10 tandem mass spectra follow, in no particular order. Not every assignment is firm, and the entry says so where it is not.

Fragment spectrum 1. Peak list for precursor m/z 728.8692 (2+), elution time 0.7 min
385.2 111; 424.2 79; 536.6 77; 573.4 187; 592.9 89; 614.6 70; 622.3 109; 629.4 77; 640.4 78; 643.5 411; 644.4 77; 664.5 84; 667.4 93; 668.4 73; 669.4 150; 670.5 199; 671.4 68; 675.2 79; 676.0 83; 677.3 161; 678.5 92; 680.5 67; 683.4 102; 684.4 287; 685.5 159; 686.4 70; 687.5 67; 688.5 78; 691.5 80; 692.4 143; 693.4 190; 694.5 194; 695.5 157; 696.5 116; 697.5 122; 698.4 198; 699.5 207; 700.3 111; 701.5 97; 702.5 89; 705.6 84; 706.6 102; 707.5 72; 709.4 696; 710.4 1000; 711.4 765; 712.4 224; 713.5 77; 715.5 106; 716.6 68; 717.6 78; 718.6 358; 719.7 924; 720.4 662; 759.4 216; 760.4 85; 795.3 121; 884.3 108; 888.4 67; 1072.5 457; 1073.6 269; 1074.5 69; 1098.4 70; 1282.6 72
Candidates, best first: {"(+42.01)-EGRPSEGETLIAR": 0.65}
Fragment annotation: 385.2: b3, 573.4: y5, 643.5: y12^2, 680.5: b6-H2O, 684.4: y6-H2O, 685.5: y6-H2O 13C, 698.4: b6, 719.7: precursor-H2O^2, 759.4: y7, 760.4: y7 13C, 884.3: b8, 888.4: y8, 1072.5: y10, 1073.6: y10 13C, 1098.4: b10, 1282.6: b12

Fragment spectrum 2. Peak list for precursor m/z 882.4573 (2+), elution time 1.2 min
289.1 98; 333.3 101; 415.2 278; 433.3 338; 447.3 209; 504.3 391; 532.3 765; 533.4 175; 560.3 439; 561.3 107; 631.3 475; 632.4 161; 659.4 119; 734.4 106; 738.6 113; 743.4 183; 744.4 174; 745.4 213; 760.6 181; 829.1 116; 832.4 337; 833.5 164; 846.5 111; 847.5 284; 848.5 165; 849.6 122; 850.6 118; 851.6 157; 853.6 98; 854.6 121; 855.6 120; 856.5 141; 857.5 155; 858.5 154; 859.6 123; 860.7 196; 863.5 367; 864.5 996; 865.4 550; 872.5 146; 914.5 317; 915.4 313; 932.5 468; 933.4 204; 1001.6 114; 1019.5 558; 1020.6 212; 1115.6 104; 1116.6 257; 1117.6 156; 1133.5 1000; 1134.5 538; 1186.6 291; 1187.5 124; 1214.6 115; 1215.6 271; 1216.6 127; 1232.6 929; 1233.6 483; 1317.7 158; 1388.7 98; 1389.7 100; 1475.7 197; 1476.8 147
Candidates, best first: {"(+26.02)-VYSGVVNSGDTVLNSVK": 0.85}
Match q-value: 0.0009
Fragment annotation: 289.1: b2, 333.3: y3, 415.2: b4-H2O, 433.3: b4, 447.3: y4, 504.3: a5, 532.3: b5, 533.4: b5 13C, 560.3: y5, 561.3: y5 13C, 631.3: b6, 632.4: b6 13C, 659.4: y6, 738.6: y15^2, 743.4: y7-NH3, 745.4: b7, 760.6: y7, 832.4: b8, 833.5: b8 13C, 857.5: y8-H2O, 932.5: y9, 933.4: y9 13C, 1001.6: y10-H2O, 1019.5: y10, 1020.6: y10 13C, 1115.6: y11-H2O, 1116.6: y11-NH3, 1117.6: y11-NH3 13C, 1133.5: y11, 1134.5: y11 13C, 1186.6: b12-H2O, 1214.6: y12-H2O, 1215.6: y12-NH3, 1216.6: y12-NH3 13C, 1232.6: y12, 1233.6: y12 13C, 1317.7: b13, 1388.7: y14, 1389.7: y14 13C, 1475.7: y15, 1476.8: y15 13C

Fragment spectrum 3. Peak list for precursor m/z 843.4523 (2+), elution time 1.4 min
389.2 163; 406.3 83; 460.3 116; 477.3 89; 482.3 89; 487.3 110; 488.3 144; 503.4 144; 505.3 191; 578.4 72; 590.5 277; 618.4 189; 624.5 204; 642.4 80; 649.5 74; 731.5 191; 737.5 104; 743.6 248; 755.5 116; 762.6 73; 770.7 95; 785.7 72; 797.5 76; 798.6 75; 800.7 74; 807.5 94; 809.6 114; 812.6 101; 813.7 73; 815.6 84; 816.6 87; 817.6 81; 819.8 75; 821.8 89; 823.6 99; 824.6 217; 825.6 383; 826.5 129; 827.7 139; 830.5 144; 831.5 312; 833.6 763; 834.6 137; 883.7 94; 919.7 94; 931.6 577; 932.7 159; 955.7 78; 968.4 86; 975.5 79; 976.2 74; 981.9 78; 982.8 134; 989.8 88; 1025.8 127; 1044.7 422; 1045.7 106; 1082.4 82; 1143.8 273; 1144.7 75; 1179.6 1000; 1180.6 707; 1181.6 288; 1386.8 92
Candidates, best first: {"EAVN(+0.98)QVISLLDSGALR": 0.50, "EAVNQ(+0.98)VISLLDSGALR": 0.45}
Localization is not certain.
Fragment annotation (first sequence): 503.4: y5, 618.4: y6, 624.5: b6-H2O, 642.4: b6, 731.5: y7, 737.5: b7-H2O, 743.6: y14^2, 755.5: b7, 931.6: y9, 932.7: y9 13C, 955.7: b9, 1044.7: y10, 1045.7: y10 13C, 1143.8: y11, 1144.7: y11 13C, 1386.8: y13

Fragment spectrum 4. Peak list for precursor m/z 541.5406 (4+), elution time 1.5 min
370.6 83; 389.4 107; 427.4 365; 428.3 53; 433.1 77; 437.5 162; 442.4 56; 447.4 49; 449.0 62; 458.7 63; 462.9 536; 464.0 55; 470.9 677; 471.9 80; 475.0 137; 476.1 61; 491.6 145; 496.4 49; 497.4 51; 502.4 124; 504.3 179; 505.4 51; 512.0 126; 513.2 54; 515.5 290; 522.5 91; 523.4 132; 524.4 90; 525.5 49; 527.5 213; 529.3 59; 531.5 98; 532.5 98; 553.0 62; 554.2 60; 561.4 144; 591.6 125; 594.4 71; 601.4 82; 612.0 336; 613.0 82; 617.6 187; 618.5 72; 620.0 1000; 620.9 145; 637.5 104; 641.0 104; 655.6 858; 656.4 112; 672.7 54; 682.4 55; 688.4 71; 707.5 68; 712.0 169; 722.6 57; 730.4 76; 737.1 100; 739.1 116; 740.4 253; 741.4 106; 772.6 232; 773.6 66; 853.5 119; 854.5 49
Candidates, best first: {"IQALAGWIAGQIGADVNHATR as its M+1 isotope": 0.98}
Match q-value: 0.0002
Fragment annotation: 462.9: b9^2, 470.9: y9^2, 491.6: b10^2, 497.4: b5, 527.5: y10^2, 591.6: y11^2, 612.0: b12^2, 620.0: y12^2, 655.6: y13^2, 712.0: y14^2, 740.4: b7, 741.4: b7 13C, 853.5: b8, 854.5: b8 13C

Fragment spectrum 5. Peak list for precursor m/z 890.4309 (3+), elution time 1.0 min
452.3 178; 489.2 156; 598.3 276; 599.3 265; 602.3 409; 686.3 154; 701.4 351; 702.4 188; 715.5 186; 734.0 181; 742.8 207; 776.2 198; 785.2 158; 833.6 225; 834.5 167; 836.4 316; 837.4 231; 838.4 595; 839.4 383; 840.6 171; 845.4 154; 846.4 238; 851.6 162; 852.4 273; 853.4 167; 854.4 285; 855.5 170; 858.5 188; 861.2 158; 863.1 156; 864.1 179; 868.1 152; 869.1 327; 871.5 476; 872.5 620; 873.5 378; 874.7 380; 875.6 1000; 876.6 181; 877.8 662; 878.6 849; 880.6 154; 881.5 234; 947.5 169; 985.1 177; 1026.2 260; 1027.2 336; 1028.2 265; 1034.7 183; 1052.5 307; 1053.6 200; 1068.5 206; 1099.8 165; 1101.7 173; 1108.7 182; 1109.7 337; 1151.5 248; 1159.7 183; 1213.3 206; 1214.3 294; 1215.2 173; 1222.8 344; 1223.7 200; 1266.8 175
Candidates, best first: unknown

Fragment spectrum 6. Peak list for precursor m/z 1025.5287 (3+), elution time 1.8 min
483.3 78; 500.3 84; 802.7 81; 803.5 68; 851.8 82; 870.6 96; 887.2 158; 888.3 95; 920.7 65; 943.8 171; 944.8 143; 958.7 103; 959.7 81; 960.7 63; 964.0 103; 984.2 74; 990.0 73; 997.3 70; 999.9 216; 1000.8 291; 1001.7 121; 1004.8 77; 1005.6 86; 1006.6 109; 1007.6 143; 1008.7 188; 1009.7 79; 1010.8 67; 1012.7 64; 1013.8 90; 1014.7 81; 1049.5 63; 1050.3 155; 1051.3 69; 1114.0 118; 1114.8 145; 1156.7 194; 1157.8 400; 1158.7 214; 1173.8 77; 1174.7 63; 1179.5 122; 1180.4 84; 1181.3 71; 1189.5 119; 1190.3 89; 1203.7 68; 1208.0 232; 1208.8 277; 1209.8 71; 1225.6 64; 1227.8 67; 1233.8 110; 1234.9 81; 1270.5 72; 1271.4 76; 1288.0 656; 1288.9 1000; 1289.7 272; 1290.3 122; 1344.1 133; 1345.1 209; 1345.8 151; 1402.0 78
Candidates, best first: {"ANSNIC(+57.02)TSQ(+0.98)VLLANIASLYAVYHGPVGLK": 0.60, "ANSNIC(+57.02)TSQVLLAN(+0.98)IASLYAVYHGPVGLK": 0.20}
Localization is not certain.
Fragment annotation (first sequence): 483.3: b5-NH3, 500.3: b5, 851.8: y16^2, 870.6: y8, 887.2: y17^2, 943.8: y18^2, 964.0: y27^3, 1049.5: y20^2, 1114.0: y21^2, 1157.8: y22^2, 1189.5: b11, 1190.3: b11 13C, 1203.7: y11, 1208.0: y23^2, 1288.0: y24^2, 1345.1: y25^2, 1402.0: y26^2

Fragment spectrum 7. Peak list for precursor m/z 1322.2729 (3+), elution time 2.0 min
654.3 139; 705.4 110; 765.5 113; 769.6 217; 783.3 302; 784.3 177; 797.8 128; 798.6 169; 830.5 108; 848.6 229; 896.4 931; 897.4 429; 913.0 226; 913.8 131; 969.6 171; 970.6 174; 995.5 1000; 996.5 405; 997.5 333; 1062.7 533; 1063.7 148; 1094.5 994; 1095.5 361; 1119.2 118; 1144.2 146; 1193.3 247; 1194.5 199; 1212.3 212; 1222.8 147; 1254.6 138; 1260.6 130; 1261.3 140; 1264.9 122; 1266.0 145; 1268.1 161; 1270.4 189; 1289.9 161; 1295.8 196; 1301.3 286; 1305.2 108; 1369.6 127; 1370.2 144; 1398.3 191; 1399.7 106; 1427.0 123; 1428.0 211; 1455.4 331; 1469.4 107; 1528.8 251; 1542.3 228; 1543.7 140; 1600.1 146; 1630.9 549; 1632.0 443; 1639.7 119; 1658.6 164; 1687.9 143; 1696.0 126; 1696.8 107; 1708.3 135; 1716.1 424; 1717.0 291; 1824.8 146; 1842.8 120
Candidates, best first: {"SVNSM(+15.99)GLGMM(+31.99)GGGSLDDALGELETGSADAVVVLENDLHR": 0.45, "SVNSM(+15.99)GLGM(+31.99)MGGGSLDDALGELETGSADAVVVLENDLHR": 0.40}
Localization is not certain.
Fragment annotation (first sequence): 654.3: y5, 783.3: y6, 784.3: y6 13C, 896.4: y7, 897.4: y7 13C, 969.6: y18^2, 970.6: y29^3, 995.5: y8, 996.5: y8 13C, 1062.7: y20^2, 1094.5: y9, 1095.5: y9 13C, 1119.2: y21^2, 1144.2: y34^3, 1193.3: y35^3, 1212.3: y23^2, 1260.6: y24-H2O^2 or y37^3, 1369.6: y26^2, 1398.3: y27^2, 1427.0: y28^2 or b30-H2O^2, 1455.4: y29^2, 1630.9: y32^2, 1716.1: y34^2, 1824.8: y17

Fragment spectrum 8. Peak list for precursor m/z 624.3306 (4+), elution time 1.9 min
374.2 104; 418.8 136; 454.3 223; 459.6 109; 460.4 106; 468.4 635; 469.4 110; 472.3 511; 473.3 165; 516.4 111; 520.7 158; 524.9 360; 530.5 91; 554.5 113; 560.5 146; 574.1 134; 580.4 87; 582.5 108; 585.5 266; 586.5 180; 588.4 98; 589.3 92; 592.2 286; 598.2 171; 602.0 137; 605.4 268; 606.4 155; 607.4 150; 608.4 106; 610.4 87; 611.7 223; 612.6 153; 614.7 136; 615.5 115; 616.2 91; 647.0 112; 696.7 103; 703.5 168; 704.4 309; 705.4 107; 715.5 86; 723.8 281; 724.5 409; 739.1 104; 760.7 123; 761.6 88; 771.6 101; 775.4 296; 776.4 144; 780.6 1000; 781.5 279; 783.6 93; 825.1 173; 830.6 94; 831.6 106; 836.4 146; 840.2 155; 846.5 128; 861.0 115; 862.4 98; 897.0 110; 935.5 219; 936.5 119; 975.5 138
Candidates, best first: {"AIHTLWNVLDELDQAW(+3.99)LPVEK": 0.85}
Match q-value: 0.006
Fragment annotation: 468.4: b8^2, 472.3: y4, 473.3: y4 13C, 524.9: b9^2, 582.5: b10^2, 585.5: y5, 602.0: y10^2, 647.0: b11^2, 703.5: b12^2, 704.4: b6-H2O, 705.4: b6-H2O 13C, 775.4: y6, 776.4: y6 13C, 780.6: y13^2, 825.1: b14^2, 836.4: b7, 846.5: y7, 935.5: b8, 936.5: b8 13C

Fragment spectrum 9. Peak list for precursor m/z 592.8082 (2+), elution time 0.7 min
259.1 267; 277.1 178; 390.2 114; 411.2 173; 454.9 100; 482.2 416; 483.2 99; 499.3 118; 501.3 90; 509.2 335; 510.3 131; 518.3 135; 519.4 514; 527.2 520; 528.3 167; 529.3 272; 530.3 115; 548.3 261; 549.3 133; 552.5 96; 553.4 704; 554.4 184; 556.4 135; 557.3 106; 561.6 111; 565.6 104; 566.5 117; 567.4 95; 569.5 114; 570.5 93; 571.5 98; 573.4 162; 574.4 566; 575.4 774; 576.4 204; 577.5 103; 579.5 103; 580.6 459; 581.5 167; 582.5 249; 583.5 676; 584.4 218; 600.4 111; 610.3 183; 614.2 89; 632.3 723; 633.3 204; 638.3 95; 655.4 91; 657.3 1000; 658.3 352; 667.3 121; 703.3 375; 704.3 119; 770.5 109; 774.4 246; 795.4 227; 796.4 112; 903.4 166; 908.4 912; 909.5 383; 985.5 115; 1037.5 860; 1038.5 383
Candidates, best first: {"(+26.02)-AAIEAAGGKIEE": 0.85}
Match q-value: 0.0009
Fragment annotation: 259.1: y2-H2O, 277.1: y2, 390.2: y3, 411.2: b4, 482.2: b5, 483.2: b5 13C, 518.3: y4, 519.4: b11^2, 553.4: b6, 554.4: b6 13C, 575.4: y5, 576.4: y5 13C, 583.5: precursor-H2O^2, 610.3: b7, 632.3: y6, 633.3: y6 13C, 667.3: b8, 703.3: y7, 704.3: y7 13C, 774.4: y8, 795.4: b9, 796.4: b9 13C, 903.4: y9, 908.4: b10, 909.5: b10 13C, 1037.5: b11, 1038.5: b11 13C

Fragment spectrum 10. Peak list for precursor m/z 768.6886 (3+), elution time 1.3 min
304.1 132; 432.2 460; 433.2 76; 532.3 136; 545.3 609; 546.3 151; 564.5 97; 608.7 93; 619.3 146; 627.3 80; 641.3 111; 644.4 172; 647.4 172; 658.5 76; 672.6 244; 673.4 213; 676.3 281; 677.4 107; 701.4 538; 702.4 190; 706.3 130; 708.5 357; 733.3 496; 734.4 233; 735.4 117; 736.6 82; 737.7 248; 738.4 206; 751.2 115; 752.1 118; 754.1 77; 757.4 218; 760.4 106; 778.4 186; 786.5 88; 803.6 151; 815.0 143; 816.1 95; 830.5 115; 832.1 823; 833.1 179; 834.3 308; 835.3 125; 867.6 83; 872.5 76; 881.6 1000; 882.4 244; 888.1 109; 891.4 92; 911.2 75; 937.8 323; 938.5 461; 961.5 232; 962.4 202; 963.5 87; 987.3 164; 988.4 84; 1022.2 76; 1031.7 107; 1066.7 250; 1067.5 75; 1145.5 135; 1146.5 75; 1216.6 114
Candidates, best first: {"(+26.02)-EGC(+57.02)SLEDAVENIDIGGPTM(+15.99)VR": 0.25, "(+26.02)-EGC(+57.02)SLEDAVENIDIGGP(+15.99)TMVR": 0.05}
Localization is not certain.
Fragment annotation (first sequence): 619.3: y5, 658.5: y6-H2O, 672.6: b12^2, 676.3: y6, 677.4: y6 13C, 708.5: y13^2, 733.3: y7, 734.4: y7 13C, 786.5: b14^2, 815.0: b15^2, 834.3: b16-H2O^2, 961.5: y9, 987.3: b9, 988.4: b9 13C

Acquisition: Enzyme used for proteolysis: trypsin. Spectra from LTQ Orbitrap Velos. Fragment tolerance: 0.5 m/z.